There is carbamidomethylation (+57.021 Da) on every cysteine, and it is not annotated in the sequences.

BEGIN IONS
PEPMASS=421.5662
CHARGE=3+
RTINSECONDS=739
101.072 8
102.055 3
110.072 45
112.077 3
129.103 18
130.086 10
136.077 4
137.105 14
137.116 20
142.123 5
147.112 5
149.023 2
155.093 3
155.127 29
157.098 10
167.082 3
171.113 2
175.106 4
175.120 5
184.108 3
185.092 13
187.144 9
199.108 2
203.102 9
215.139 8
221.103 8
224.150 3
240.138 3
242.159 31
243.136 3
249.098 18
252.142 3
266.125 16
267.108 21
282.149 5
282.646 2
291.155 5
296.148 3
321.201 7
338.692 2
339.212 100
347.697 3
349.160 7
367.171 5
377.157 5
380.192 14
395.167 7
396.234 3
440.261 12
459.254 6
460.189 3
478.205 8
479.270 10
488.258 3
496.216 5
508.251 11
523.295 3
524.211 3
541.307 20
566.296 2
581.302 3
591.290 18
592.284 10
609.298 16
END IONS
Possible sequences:
1) IEHQTITTPSK[+8.0142] (confident)
Mods: a heavy SILAC label on K11 | Calculated monoisotopic mass: 1261.6758 Da | Precursor error: +0.8 ppm | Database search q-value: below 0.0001 | Source protein: Replication factor C subunit 3 (RFC3, P40938) | Position in protein: 69-79 | Species: Homo sapiens | Observed mass: 1261.677 Da | Order not fixed by the main ion series: I1-E2
Ion assignments:
  339.21 y3
  110.07 H immonium
  242.16 y2
  155.13 y1
  267.11 internal-EH
  137.12 y1-H2O
  541.31 y5
  249.10 internal-EH-H2O
  591.29 b5-H2O
  266.13 internal-HQ
  609.30 b5
  380.19 b3
  185.09 internal-PS
  440.26 y4
  508.25 b4
  157.10 internal-PS-CO
  203.10 internal-TT
  215.14 a2
  101.07 Q immonium
  321.20 y3-H2O
  395.17 internal-EHQ
  349.16 internal-HQT-H2O
  377.16 internal-EHQ-H2O
  367.17 internal-HQT
  496.22 internal-EHQT
  175.11 internal-TT-CO
  224.15 y2-H2O
  296.15 b5-H2O(2+)
  523.30 y5-H2O
  102.06 E immonium
  581.30 a5
  167.08 internal-PS-H2O
  243.14 b2
  171.11 internal-TP-CO
  566.30 y10-H2O(2+)
  199.11 internal-TP

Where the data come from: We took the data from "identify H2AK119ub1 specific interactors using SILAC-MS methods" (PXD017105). Derived from Homo sapiens. The proteins had been digested by trypsin. Instrument: Q Exactive (fragmentation by HCD).